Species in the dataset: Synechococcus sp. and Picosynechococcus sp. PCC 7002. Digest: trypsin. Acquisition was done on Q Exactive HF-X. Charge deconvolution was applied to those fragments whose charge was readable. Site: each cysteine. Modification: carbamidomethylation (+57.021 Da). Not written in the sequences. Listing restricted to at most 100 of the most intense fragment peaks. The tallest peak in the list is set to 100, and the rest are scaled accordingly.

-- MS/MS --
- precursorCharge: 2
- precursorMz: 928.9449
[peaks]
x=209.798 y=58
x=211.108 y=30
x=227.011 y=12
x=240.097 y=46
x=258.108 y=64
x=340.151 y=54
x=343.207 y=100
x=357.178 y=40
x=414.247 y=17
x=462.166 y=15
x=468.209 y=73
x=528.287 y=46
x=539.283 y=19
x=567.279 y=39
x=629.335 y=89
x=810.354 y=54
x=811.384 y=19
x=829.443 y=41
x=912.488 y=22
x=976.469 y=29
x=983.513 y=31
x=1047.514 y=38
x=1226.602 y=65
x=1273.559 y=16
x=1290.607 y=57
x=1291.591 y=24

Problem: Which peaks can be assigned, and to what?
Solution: b2 211.108, int. EQ-H2O 240.097, int. EQ 258.108, b3 340.151, y3 343.207, int. VEQ 357.178, y4 414.247, int. NEAM[+15.9949] 462.166, b4 468.209, y6 528.287, a5 539.283, b5 567.279, y7 629.335, b7 810.354, y9 829.443, y10-CH4SO 912.488, y10 976.469, y11 1047.514, y13-CH4SO 1226.602, y13-NH3 1273.559, y13 1290.607

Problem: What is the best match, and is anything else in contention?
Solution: [-17.0265]-QVEQVNEAM[+15.9949]SITGGAPAR
How sure: 99%

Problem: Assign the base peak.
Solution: At m/z 343.207: y3, corresponding to the last 3 residues (PAR), charge 1+.

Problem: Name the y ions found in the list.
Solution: y3, y4, y6, y7, y9, y10, y11 and y13.

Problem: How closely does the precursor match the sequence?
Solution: Taking 928.9440 as the calculated m/z, the error equals +1.0 ppm.